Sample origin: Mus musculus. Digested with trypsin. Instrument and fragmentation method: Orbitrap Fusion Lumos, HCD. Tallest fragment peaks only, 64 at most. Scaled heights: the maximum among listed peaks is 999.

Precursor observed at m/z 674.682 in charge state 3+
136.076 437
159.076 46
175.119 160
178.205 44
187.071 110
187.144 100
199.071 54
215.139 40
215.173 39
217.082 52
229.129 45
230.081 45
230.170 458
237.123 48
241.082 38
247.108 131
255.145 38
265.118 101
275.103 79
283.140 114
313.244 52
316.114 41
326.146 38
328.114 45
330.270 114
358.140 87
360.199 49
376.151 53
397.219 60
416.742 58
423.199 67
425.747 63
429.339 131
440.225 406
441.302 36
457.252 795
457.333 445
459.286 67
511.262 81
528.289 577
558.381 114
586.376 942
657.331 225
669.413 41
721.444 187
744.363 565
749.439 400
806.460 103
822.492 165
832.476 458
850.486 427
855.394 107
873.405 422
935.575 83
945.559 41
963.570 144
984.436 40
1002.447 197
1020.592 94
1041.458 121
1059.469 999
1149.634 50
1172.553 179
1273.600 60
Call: K[TMT6plex]VEYTLGEESEAPGQR
P(correct): 99%
Monoisotopic mass: 2021.0268 Da; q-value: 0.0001; Measured neutral mass: 2021.024 Da
Fragment assignments: 136.076 is imm. Y; 159.076 is internal GE-CO; 175.119 is y(1)+; 187.071 is internal GE; 187.144 is internal TL-CO; 199.071 is internal ES-H2O; 215.139 is internal TL; 217.082 is internal ES; 229.129 is y(4)++; 230.170 is whole tag; 237.123 is internal YT-CO; 247.108 is internal YT-H2O; 265.118 is internal YT; 283.140 is internal PGQ; 316.114 is internal GEE; 330.270 is a(1)+; 360.199 is y(3)+; 416.742 is b(5)-H2O++; 425.747 is b(5)++; 429.339 is a(2)+; 440.225 is y(4)-NH3+; 457.252 is y(4)+; 457.333 is b(2)+; 511.262 is y(5)-NH3+; 528.289 is y(5)+; 558.381 is a(3)+; 586.376 is b(3)+; 657.331 is y(6)+; 721.444 is a(4)+; 744.363 is y(7)+; 749.439 is b(4)+; 822.492 is a(5)+; 832.476 is b(5)-H2O+; 850.486 is b(5)+; 855.394 is y(8)-H2O+; 873.405 is y(8)+; 935.575 is a(6)+; 945.559 is b(6)-H2O+; 963.570 is b(6)+; 984.436 is y(9)-H2O+; 1002.447 is y(9)+; 1020.592 is b(7)+; 1041.458 is y(10)-H2O+; 1059.469 is y(10)+; 1149.634 is b(8)+; 1172.553 is y(11)+; 1273.600 is y(12)+